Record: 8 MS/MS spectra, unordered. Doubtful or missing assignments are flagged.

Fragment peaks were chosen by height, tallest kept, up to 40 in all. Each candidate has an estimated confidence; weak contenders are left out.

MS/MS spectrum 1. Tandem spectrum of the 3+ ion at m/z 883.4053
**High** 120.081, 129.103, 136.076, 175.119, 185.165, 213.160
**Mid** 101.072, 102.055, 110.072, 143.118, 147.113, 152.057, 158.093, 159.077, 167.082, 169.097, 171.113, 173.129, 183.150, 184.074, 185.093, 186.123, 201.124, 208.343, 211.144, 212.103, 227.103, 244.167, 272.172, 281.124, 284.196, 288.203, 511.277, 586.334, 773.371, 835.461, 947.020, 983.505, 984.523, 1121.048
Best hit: IVAFNQS(ph)GIRSGSST(ph)PIFDQHAR, doubtful; IVAFNQSGIRS(ph)GSST(ph)PIFDQHAR, doubtful; IVAFNQSGIRSGS(ph)ST(ph)PIFDQHAR, doubtful; IVAFNQSGIRSGSS(ph)T(ph)PIFDQHAR, doubtful
Fragment assignments under the best match: imm Q 101.072 | imm H 110.072 | imm F 120.081 | int VA-CO 143.118 | y1-NH3+ 158.093 | int VA 171.113 | y1+ 175.119 | int PI-CO 183.150 | a2+ 185.165 | int PI 211.144 | b2+ 213.160 | b3+ 284.196 | y4+ 511.277 | y6+ 773.371 | y8+ 983.505

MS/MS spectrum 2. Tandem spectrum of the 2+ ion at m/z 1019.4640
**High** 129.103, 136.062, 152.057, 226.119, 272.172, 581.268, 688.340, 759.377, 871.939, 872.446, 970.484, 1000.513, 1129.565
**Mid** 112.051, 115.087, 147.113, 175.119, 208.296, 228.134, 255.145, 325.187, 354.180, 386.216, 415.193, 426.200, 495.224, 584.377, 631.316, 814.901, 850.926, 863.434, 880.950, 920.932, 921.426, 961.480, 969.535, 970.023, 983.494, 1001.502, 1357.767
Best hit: (pyro)-QSINS(ph)TSKEQLAGGSTNPR, tentative; (pyro)-QSINSTS(ph)KEQLAGGSTNPR, doubtful; (pyro)-QSINST(ph)SKEQLAGGSTNPR, doubtful
Fragment assignments under the best match: y1+ 175.119 | int IN 228.134 | y2-NH3+ 255.145 | y2+ 272.172 | y3+ 386.216 | b4+ 426.200 | b5-H3PO4+ 495.224 | y6+ 631.316 | y7+ 688.340 | y8+ 759.377 | y16-H3PO4++ 814.901 | p-H3PO4++ 970.484 | y10-NH3+ 983.494 | y10+ 1000.513 | y11+ 1129.565

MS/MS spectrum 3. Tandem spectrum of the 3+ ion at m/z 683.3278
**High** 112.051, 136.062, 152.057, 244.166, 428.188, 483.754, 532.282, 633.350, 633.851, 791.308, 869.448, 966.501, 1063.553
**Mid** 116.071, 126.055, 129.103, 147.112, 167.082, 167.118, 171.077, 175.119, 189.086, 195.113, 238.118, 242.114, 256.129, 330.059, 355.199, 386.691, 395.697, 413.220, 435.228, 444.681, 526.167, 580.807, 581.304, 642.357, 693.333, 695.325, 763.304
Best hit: DRSS(ph)PPAPPPPPSAGSTPPR, leaning; DRS(ph)SPPAPPPPPSAGSTPPR, doubtful
Fragment assignments under the best match: y1+ 175.119 | int PSA-H2O 238.118 | int PSA 256.129 | b8-H3PO4++ 395.697 | b4-H3PO4+ 428.188 | y9++ 435.228 | b8++ 444.681 | y10++ 483.754 | b4+ 526.167 | y11++ 532.282 | y12++ 580.807 | y12++ 13C 581.304 | b7-H3PO4+ 693.333 | b7+ 791.308 | y9+ 869.448 | y10+ 966.501 | y11+ 1063.553

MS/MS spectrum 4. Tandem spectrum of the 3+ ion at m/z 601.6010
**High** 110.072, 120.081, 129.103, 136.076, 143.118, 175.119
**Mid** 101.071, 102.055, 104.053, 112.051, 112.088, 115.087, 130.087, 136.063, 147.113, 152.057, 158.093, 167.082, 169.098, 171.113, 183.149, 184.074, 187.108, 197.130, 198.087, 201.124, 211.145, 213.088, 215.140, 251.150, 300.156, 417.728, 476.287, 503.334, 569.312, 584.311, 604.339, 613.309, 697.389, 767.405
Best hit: HSTSDDS(ph)LLYQSLTR, tentative; HS(ph)TSDDSLLYQSLTR, doubtful; HSTS(ph)DDSLLYQSLTR, doubtful
Fragment assignments under the best match: imm Q 101.071 | imm H 110.072 | imm R-NH3 112.088 | imm Y 136.076 | y1-NH3+ 158.093 | y1+ 175.119 | b4-H2O++ 198.087 | y4+ 476.287 | y5+ 604.339 | y6+ 767.405

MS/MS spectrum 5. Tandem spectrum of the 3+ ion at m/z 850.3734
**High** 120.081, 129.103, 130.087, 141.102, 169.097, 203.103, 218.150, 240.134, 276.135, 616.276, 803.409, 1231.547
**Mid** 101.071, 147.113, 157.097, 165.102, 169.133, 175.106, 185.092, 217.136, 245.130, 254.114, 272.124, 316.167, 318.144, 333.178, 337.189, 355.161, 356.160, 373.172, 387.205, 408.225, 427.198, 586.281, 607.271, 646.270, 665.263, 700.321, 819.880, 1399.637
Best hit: TTSTFQFPAAPAPGSSEKS(ph)EDDAK, leaning
Fragment assignments: imm Q 101.071 | imm F 120.081 | y1-H2O+ 129.103 | y1-NH3+ 130.087 | int PA-CO 141.102 | y1+ 147.113 | int PA 169.097 | a2+ 175.106 | b2-H2O+ 185.092 | b2+ 203.103 | int FP-CO 217.136 | y2+ 218.150 | int PAA 240.134 | int FP 245.130 | b3-H2O+ 272.124 | int FQ 276.135 | int FPA 316.167 | y3+ 333.178 | int PAAP 337.189 | b4-H2O+ 373.172 | int FPAA 387.205 | int PAAPA 408.225 | int PGSSEK 586.281 | y12-H3PO4++ 616.276 | y6-H3PO4+ 646.270 | y12++ 665.263 | y14-H3PO4++ 700.321 | y17-H3PO4++ 819.880 | y12-H3PO4+ 1231.547 | y14-H3PO4+ 1399.637

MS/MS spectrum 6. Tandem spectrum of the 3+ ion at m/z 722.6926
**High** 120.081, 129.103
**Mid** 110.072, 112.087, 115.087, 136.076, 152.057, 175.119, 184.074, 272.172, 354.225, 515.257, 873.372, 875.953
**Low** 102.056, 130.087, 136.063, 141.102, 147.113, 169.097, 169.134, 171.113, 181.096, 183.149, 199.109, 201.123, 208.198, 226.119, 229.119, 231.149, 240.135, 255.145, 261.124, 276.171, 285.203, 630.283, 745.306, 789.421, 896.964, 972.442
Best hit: KFSQSVGPGAVRPES(ph)PMRR, tentative; KFSQS(ph)VGPGAVRPESPMRR, doubtful
Fragment assignments under the best match: imm E 102.056 | imm R-NH3 112.087 | imm F 120.081 | y1+ 175.119 | int PGA 226.119 | b2+ 276.171 | y15-H3PO4++ 789.421 | y17-H3PO4++ 896.964

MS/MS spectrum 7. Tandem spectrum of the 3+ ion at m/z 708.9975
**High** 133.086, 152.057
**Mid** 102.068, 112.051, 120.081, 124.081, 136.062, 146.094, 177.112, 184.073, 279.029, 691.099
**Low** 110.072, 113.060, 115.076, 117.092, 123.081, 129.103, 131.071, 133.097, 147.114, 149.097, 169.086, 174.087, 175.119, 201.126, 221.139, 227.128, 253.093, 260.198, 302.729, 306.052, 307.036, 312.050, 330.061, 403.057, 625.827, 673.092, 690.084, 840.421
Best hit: NS(ph)SLLS(ph)LPDVVGDRHDLK, leaning; NS(ph)S(ph)LLSLPDVVGDRHDLK, doubtful; NSS(ph)LLS(ph)LPDVVGDRHDLK, doubtful
Fragment assignments under the best match: imm H 110.072 | y1-H2O+ 129.103 | y1+ 147.114 | b2-H3PO4+ 184.073 | y2+ 260.198 | y11++ 625.827 | y7+ 840.421

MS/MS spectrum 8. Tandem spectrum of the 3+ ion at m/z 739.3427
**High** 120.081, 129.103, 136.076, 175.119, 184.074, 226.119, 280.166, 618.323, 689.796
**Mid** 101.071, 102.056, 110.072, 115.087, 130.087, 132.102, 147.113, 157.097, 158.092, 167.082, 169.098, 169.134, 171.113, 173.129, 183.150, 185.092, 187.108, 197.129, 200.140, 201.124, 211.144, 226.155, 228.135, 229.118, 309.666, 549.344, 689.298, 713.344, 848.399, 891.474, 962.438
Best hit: VQS(ph)AVDFSNLLNPSESTAEK, doubtful; VQSAVDFS(ph)NLLNPSESTAEK, doubtful
Fragment assignments under the best match: imm Q 101.071 | imm E 102.056 | imm F 120.081 | y1-H2O+ 129.103 | y1-NH3+ 130.087 | y1+ 147.113 | a2+ 200.140 | b2+ 228.135 | y8+ 848.399 | y9+ 962.438

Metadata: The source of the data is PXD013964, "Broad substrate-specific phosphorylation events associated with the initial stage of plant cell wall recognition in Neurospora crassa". The sample derives from Neurospora crassa. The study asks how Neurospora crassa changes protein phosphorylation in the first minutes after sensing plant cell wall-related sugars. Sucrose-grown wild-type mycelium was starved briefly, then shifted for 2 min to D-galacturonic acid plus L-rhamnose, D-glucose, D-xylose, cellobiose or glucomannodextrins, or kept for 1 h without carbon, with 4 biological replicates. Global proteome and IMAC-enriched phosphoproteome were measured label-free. Protein digestion was performed with trypsin. Mass spectrometer: Q Exactive.